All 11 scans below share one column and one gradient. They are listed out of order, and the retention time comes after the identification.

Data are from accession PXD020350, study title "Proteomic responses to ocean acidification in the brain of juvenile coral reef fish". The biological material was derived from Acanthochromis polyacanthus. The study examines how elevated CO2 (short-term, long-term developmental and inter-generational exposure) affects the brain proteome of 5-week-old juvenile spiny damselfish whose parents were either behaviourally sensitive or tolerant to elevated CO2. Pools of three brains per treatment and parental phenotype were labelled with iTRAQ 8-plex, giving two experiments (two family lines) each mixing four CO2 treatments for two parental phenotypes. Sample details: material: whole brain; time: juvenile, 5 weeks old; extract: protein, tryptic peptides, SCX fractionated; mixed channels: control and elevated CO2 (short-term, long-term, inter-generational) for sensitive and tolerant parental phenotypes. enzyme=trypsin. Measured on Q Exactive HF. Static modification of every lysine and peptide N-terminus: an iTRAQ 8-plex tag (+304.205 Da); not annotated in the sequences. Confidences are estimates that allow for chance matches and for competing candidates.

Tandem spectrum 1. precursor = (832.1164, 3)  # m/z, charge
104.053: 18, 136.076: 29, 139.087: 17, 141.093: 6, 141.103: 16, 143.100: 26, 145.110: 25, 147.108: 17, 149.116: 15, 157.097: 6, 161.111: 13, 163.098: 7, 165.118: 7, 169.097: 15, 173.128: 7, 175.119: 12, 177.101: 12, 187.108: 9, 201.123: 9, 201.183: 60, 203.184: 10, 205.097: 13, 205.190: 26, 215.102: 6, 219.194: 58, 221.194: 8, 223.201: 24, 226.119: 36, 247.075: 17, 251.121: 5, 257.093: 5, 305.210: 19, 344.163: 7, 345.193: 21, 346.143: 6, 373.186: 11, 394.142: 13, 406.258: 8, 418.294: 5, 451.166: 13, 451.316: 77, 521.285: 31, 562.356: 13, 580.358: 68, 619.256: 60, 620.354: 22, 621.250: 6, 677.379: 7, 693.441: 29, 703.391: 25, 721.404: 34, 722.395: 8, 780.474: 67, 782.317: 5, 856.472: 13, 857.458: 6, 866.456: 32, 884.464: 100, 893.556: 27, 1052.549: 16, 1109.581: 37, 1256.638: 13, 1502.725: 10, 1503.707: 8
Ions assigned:
451.316  y_1 +K
580.358  y_2 +E
693.441  y_3 +I
780.474  y_4 +S
893.556  y_5 +I
406.258  b_1 +T
521.285  b_2 +D
620.354  b_3 +V
721.404  b_4 +T
884.464  b_5 +Y
1052.549  b_7 +PA
1109.581  b_8 +G
1256.638  b_9 +F
703.391  b_4-H2O
866.456  b_5-H2O
856.472  a_5
141.103  int. PA-CO
169.097  int. PA
173.128  int. VT-CO
177.101  int. GF-CO
187.108  int. DV-CO
201.123  int. VT
205.097  int. GF
215.102  int. DV
226.119  int. PAG
247.075  int. MD
346.143  int. MDV
373.186  int. PAGF
394.142  int. FMD
451.166  int. GFMD
619.256  int. PAGFMD
104.053  M immonium
136.076  Y immonium
305.210  intact tag
Top candidate: TDVTYPAGFMDVISIEK
Est. probability: 99%
Other candidates: none close
Eluted at 37.7 min

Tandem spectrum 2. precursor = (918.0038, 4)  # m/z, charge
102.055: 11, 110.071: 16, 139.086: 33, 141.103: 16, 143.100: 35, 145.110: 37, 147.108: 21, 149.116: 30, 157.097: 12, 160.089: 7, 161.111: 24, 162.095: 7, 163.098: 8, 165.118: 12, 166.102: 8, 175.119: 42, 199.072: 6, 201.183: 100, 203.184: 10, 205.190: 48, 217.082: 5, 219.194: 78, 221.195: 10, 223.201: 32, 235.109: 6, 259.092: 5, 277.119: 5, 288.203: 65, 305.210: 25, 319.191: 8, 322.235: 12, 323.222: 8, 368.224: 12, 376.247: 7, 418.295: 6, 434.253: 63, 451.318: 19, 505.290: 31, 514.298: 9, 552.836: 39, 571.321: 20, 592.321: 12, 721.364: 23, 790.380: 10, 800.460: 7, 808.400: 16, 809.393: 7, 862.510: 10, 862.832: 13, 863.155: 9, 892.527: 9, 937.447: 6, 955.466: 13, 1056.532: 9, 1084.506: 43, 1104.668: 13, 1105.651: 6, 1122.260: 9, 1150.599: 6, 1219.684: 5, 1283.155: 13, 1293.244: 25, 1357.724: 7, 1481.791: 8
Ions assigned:
175.119  y_1 +R
288.203  y_2 +I
514.298  y_4 +PE
571.321  y_5 +G
1104.668  y_7 +TK
552.836  y_7++
1219.684  y_8 +D
892.527  y_14++
1293.244  y_21++
434.253  b_1 +E
505.290  b_2 +A
592.321  b_3 +S
721.364  b_4 +E
808.400  b_5 +S
955.466  b_6 +F
1084.506  b_7 +E
1283.155  b_21++
790.380  b_5-H2O
937.447  b_6-H2O
102.055  E immonium
305.210  intact tag
Top candidate: EASESFEPGSIQYRPIGIALDTKGPEIR
Est. probability: 90%
Other candidates: none close
Eluted at 29.5 min

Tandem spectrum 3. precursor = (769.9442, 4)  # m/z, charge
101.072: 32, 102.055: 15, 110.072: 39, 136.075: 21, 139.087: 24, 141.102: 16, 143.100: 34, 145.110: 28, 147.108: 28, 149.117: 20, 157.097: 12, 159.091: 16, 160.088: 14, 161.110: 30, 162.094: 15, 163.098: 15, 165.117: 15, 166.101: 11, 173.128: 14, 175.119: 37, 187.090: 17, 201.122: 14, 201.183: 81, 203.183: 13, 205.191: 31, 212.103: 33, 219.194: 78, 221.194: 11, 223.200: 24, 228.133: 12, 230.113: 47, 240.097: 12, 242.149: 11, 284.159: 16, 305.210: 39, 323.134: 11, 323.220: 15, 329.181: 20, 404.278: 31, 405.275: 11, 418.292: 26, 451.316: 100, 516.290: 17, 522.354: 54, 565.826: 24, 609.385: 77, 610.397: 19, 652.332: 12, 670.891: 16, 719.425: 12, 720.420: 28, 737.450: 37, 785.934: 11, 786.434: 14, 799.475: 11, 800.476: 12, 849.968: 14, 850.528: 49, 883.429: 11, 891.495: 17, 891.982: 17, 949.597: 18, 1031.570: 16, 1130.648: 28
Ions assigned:
451.316  y_1 +K
522.354  y_2 +A
609.385  y_3 +S
737.450  y_4 +Q
850.528  y_5 +L
949.597  y_6 +V
404.278  b_1 +V
1031.570  b_7
516.290  b_7++
1130.648  b_8 +V
565.826  b_8++
670.891  b_10++ +PL
785.934  b_12++ +TE
849.968  b_13++ +Q
719.425  y_4-H2O
720.420  y_4-NH3
891.495  b_14-H2O++
891.982  b_14-NH3++
329.181  int. QTV
101.072  Q immonium
102.055  E immonium
305.210  intact tag
786.434  b_12++ 13C
Top candidate: VALRGDDVPLTEQTVTQVLQSAK
Est. probability: 99%
Other candidates: none close
Eluted at 34.0 min

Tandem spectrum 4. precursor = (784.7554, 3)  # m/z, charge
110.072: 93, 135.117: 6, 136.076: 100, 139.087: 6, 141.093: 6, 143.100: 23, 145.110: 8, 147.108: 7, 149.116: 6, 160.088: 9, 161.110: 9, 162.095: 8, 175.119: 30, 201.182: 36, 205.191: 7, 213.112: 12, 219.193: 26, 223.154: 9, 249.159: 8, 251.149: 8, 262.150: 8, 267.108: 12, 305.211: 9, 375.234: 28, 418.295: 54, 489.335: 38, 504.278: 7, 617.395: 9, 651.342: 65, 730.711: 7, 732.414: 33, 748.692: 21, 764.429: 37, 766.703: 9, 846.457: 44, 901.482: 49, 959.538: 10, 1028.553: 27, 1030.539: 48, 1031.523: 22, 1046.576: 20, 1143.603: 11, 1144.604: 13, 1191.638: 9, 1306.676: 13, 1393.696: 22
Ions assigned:
175.119  y_1 +R
262.150  y_2 +S
375.234  y_3 +I
504.278  y_4 +E
651.342  y_5 +F
764.429  y_6 +I
901.482  y_7 +H
1030.539  y_8 +E
1143.603  y_9 +I
1306.676  y_10 +Y
1393.696  y_11 +S
418.295  b_1 +L
489.335  b_2 +A
617.395  b_3 +Q
732.414  b_4 +D
846.457  b_5 +N
959.538  b_6 +L
1046.576  b_7 +S
1028.553  b_7-H2O
1191.638  b_8-H2O
223.154  int. HI-CO
251.149  int. HI
267.108  int. EH
110.072  H immonium
136.076  Y immonium
305.211  intact tag
1144.604  y_9 13C
Top candidate: LAQDNLSYIEHIFEISR
Est. probability: 99%
Other candidates: none close
Eluted at 40.4 min

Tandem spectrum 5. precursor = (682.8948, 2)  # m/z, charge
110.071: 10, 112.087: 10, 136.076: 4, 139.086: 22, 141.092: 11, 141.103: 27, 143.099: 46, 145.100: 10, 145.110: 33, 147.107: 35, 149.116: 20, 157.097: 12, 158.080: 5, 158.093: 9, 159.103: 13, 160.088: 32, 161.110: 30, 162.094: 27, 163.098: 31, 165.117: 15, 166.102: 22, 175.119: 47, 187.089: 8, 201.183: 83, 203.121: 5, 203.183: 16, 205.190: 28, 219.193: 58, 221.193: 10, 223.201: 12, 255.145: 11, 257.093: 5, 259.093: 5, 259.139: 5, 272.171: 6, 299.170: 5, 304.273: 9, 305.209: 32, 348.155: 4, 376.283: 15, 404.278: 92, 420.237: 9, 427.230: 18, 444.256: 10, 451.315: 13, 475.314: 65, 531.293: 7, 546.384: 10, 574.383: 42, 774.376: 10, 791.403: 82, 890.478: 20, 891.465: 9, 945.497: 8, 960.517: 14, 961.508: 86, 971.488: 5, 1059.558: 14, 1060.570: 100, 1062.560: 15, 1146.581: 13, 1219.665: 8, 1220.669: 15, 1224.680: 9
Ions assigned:
175.119  y_1 +R
444.256  y_4 +PAT
531.293  y_5 +S
791.403  y_7 +PY
890.478  y_8 +V
961.508  y_9 +A
404.278  b_1 +V
475.314  b_2 +A
574.383  b_3 +V
158.093  y_1-NH3
259.139  y_2-NH3
427.230  y_4-NH3
774.376  y_7-NH3
376.283  a_1
546.384  a_3
348.155  int. PYS
112.087  R-NH3 immonium
136.076  Y immonium
Top candidate: VAVPYSPATR
Est. probability: 99%
Other candidates: none close
Eluted at 20.0 min

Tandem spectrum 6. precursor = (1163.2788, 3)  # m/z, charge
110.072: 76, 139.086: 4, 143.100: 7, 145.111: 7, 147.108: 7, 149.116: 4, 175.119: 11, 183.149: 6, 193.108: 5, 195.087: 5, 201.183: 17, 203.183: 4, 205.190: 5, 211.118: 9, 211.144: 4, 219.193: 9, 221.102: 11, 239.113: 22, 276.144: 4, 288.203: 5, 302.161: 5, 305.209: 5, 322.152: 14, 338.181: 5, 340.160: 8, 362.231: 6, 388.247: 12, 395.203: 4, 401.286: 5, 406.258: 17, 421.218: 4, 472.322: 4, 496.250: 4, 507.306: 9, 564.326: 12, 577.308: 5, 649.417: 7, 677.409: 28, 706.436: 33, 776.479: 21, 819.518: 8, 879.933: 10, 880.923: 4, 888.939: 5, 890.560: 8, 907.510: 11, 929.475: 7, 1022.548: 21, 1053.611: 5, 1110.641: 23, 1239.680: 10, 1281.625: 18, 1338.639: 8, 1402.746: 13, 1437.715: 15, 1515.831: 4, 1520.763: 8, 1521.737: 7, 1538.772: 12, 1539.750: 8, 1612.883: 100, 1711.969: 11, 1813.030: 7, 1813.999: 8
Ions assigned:
175.119  y_1 +R
288.203  y_2 +L
401.286  y_3 +I
472.322  y_4 +A
706.436  y_6 +PH
819.518  y_7 +L
890.560  y_8 +A
1053.611  y_9 +Y
1110.641  y_10 +G
1239.680  y_11 +E
1402.746  y_12 +Y
1515.831  y_13 +I
1612.883  y_14 +P
1711.969  y_15 +V
406.258  b_1 +T
507.306  b_2 +T
564.326  b_3 +G
677.409  b_4 +I
776.479  b_5 +V
907.510  b_6 +M
1022.548  b_7 +D
1281.625  b_10 +SGD
1338.639  b_11 +G
1437.715  b_12 +V
1538.772  b_13 +T
888.939  b_15++ +HT
1520.763  b_13-H2O
879.933  b_15-H2O++
929.475  b_16-H2O++
649.417  a_4
183.149  int. PI-CO
211.118  int. TH-CO
211.144  int. PI
221.102  int. TH-H2O
239.113  int. TH
322.152  int. THT-H2O
338.181  int. VTH
340.160  int. THT
395.203  int. GVTH
110.072  H immonium
305.209  intact tag
Top candidate: TTGIVMDSGDGVTHTVPIYEGYALPHAILR
Est. probability: 99%
Other candidates: none close
Eluted at 32.9 min

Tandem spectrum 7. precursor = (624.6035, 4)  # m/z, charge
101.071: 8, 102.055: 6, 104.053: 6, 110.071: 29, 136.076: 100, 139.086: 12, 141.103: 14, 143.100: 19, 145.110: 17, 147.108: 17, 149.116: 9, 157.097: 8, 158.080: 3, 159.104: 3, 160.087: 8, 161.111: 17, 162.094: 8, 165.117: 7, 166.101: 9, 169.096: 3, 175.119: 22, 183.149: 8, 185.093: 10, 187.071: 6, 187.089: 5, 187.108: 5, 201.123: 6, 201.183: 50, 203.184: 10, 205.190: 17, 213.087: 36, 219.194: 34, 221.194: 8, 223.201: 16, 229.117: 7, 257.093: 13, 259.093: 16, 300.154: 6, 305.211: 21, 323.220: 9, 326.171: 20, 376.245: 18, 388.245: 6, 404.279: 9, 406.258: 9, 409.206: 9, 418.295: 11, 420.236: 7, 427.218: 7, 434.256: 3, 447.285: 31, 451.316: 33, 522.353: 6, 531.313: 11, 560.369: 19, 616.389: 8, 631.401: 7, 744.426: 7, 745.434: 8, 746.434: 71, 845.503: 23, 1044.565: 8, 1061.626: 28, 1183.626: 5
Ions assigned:
175.119  y_1 +R
1061.626  y_6
531.313  y_6++
744.426  y_10++
376.245  b_1 +A
447.285  b_2 +A
560.369  b_3 +L
631.401  b_4 +A
746.434  b_5 +D
845.503  b_6 +V
300.154  int. LAD
326.171  int. PDL
427.218  int. PDLT
102.055  E immonium
136.076  Y immonium
305.211  intact tag
Top candidate: AALADVYPDLTPEEVKR
Est. probability: 99%
Other candidates: none close
Eluted at 27.9 min

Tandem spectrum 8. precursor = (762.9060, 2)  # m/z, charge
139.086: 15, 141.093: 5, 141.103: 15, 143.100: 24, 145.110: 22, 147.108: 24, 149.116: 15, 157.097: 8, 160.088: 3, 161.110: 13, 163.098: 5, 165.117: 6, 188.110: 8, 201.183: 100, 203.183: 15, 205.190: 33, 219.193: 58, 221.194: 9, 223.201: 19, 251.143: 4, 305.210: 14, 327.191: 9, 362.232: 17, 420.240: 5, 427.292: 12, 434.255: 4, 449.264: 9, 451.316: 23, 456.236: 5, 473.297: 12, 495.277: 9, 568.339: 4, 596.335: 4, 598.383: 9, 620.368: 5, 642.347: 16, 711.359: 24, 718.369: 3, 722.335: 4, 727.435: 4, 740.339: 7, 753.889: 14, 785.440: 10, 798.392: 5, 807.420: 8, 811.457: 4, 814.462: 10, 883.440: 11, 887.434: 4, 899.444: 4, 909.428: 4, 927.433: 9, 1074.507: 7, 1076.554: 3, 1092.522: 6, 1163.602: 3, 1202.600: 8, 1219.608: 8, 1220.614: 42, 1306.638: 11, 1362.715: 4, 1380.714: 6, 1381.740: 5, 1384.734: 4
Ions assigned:
451.316  y_1 +K
598.383  y_2 +F
727.435  y_3 +E
814.462  y_4 +S
1076.554  y_6 +FD
1163.602  y_7 +S
362.232  b_1 +G
449.264  b_2 +S
596.335  b_3 +F
711.359  b_4 +D
798.392  b_5 +S
927.433  b_6 +E
1074.507  b_7 +F
456.236  y_5-H2O++
909.428  b_6-H2O
568.339  a_3
899.444  a_6
305.210  intact tag
Top candidate: GSFDSEFK
Est. probability: 90%
Other candidates: none close
Eluted at 20.3 min

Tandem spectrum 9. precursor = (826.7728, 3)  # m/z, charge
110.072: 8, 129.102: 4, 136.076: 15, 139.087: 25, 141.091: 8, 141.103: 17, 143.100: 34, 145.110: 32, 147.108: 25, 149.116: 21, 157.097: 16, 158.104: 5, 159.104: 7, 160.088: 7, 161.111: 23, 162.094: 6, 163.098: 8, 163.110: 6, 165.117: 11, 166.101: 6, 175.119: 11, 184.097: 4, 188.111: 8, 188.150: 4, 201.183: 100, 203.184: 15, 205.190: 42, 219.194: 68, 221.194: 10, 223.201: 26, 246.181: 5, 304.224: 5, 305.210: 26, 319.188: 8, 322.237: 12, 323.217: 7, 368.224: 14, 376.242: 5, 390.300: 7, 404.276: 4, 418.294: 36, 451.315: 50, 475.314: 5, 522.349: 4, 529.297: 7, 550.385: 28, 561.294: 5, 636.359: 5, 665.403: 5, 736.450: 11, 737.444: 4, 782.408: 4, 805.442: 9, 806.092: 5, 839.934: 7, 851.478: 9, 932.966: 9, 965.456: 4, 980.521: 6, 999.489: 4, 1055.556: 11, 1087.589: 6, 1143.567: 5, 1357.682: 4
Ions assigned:
451.315  y_1 +K
550.385  y_2 +V
665.403  y_3 +D
736.450  y_4 +A
851.478  y_5 +D
980.521  y_6 +E
1143.567  y_7 +Y
1357.682  y_9 +TI
418.294  b_1 +I
475.314  b_2 +G
561.294  b_7++
390.300  a_1
136.076  Y immonium
305.210  intact tag
Top candidate: IGLM(+15.99)RDDTIYEDADVK
Est. probability: 99%
Other candidates: none close
Eluted at 24.0 min

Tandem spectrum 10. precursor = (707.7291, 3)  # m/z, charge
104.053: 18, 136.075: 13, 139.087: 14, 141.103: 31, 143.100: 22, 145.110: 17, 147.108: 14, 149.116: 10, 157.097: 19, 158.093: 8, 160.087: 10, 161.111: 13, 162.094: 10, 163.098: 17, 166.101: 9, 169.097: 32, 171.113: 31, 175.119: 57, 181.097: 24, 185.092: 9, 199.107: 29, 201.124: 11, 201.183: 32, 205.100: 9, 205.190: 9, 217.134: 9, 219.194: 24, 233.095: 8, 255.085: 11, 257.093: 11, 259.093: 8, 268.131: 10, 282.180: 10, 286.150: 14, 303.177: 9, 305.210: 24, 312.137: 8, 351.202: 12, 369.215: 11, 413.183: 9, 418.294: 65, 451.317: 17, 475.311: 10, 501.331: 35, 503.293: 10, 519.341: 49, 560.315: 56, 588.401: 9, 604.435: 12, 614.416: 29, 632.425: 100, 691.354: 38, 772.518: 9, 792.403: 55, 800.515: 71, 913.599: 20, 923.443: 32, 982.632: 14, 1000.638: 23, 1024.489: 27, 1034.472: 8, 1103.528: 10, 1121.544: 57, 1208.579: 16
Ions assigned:
175.119  y_1 +R
303.177  y_2 +Q
503.293  y_4 +TV
560.315  y_5 +G
691.354  y_6 +M
792.403  y_7 +T
923.443  y_8 +M
1024.489  y_9 +T
1121.544  y_10 +P
1208.579  y_11 +S
418.294  b_1 +I
519.341  b_2 +T
632.425  b_3 +L
800.515  b_5 +PA
913.599  b_6 +L
1000.638  b_7 +S
158.093  y_1-NH3
286.150  y_2-NH3
1103.528  y_10-H2O
501.331  b_2-H2O
614.416  b_3-H2O
604.435  a_3
772.518  a_5
141.103  int. PA-CO
157.097  int. SP-CO
169.097  int. PA
171.113  int. PT-CO
181.097  int. PT-H2O
185.092  int. SP
199.107  int. PT
201.124  int. LS
205.100  int. TM-CO
233.095  int. TM
282.180  int. LPA
369.215  int. PALS
104.053  M immonium
305.210  intact tag
Top candidate: ITLPALSPTMTMGTVQR
Est. probability: 99%
Other candidates: none close
Eluted at 35.1 min

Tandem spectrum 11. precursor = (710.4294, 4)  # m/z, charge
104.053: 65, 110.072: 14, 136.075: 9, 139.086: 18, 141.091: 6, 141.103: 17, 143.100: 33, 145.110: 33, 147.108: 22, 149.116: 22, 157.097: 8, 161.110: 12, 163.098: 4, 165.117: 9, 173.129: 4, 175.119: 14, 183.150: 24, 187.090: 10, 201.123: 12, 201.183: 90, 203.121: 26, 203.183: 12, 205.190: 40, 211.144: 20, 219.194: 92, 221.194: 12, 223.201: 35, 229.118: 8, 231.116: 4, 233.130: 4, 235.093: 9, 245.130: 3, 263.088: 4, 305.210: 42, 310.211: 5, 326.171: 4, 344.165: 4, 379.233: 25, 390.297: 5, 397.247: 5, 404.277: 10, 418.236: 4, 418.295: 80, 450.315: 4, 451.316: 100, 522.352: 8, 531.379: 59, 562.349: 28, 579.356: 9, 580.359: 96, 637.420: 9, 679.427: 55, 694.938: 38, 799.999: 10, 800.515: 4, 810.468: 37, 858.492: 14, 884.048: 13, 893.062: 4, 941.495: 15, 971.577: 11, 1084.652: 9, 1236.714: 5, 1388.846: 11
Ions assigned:
451.316  y_1 +K
580.359  y_2 +E
679.427  y_3 +V
810.468  y_4 +M
941.495  y_5 +M
418.295  b_1 +I
531.379  b_2 +L
637.420  b_6++
694.938  b_7++ +D
799.999  b_9++ +PL
893.062  b_11++ +VS
562.349  y_2-H2O
884.048  b_11-H2O++
390.297  a_1
173.129  int. SL-CO
183.150  int. LP-CO
201.123  int. SL
203.121  int. MV-CO
211.144  int. LP
229.118  int. VE
231.116  int. MV
235.093  int. MM-CO
245.130  int. LM
263.088  int. MM
310.211  int. PLV
326.171  int. DPL
858.492  int. PNKVD
104.053  M immonium
305.210  intact tag
Top candidate: ILPNKVDPLVSLMMVEK
Est. probability: 99%
Other candidates: none close
Eluted at 38.1 min